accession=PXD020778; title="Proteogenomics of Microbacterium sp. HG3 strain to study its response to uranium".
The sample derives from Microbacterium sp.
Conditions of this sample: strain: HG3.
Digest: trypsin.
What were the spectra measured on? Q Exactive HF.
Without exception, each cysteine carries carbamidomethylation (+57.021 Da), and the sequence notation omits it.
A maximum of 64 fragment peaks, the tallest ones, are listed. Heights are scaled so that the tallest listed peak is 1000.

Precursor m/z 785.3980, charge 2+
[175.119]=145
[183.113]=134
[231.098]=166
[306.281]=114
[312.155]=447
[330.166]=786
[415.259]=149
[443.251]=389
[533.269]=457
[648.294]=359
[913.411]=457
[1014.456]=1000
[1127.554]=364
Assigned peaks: 175.119 [y1 +R]; 533.269 [y5]; 648.294 [y6 +D]; 913.411 [y8 +QH]; 1014.456 [y9 +T]; 1127.554 [y10 +L]; 330.166 [b3 +LSE]; 443.251 [b4 +L]; 183.113 [b2-18]; 312.155 [b3-18]
Best candidate: LSELLTQHDAASER (0.99)
Mods: none
Theoretical neutral mass: 1568.7794 Da
Precursor mass error: +1.3 ppm
Intensity explained: 91%
Cleavages seen: 7 of 13
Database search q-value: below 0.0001
Observed mass: 1568.781 Da